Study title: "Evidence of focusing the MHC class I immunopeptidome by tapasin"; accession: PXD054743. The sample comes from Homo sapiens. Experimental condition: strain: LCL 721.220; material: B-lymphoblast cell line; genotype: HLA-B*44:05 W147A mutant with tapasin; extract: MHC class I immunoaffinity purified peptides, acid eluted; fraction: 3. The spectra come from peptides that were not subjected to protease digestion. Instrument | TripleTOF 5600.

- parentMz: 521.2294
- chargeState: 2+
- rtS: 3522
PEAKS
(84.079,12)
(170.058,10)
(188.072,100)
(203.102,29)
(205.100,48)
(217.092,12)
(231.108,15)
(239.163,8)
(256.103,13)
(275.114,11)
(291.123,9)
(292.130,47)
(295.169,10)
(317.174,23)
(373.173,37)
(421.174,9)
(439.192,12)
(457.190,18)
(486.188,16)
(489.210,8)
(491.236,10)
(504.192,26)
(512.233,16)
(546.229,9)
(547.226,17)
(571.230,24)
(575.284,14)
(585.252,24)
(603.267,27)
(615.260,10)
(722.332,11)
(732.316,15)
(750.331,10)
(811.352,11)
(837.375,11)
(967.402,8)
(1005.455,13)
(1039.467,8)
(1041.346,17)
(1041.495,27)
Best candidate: TESGEVFSW, almost certain
Modifications: none
Precursor mass error: -0.8 ppm
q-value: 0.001
From protein: Probable E3 ubiquitin-protein ligase HERC1 (HERC1, Q15751)
Residues: 4098-4106
Neutral mass: 1040.444 Da
Peak labels:
ion	m/z
a2	203.102
y1	205.100
y2	292.130
internal SGEV	373.173
y3-18	421.174
y3	439.192
b5-18	486.188
b5	504.192
prec-18^2+	512.233
b6-18	585.252
b6	603.267
a7	722.332
b7-18	732.316
b7	750.331
y7	811.352
b8	837.375